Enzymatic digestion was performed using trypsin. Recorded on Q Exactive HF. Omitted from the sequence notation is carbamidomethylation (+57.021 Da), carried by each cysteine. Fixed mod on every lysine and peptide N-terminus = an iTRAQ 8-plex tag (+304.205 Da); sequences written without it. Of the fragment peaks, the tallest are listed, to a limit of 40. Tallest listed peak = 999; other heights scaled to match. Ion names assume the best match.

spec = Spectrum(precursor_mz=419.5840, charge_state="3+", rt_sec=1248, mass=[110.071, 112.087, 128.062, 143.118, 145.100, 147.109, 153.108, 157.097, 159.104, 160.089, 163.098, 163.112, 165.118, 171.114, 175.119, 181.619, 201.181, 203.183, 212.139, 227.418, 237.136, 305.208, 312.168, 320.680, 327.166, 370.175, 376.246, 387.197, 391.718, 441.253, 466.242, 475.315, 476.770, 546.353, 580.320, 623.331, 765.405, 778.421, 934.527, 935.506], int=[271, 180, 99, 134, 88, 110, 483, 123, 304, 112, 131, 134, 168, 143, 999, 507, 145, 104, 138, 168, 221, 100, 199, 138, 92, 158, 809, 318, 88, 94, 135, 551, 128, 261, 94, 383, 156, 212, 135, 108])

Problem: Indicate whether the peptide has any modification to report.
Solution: No modification to report.

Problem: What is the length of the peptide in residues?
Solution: It contains 9 residues.

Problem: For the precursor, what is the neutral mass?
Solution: 1255.730 Da [(m/z − 1.00728) × 3].

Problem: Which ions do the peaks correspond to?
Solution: imm(R-NH3) at 112.087, int. VA-CO at 143.118, int. VA at 171.114, y1 at 175.119, y5-NH3 2+ at 312.168, y5 2+ at 320.680, y3-NH3 at 370.175, b1 at 376.246, y3 at 387.197, y7 2+ at 391.718, y8 2+ at 441.253, int. PRPD at 466.242, b2 at 475.315, b3 at 546.353, y5-NH3 at 623.331, y7-NH3 at 765.405

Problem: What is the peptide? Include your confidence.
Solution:
1. AVAAPRPDR	99%

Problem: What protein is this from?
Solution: Cold shock domain-containing protein E1 (CSDE1, A0A452EZ54), residues 790 to 798; it is shared, with other genes numbering 3.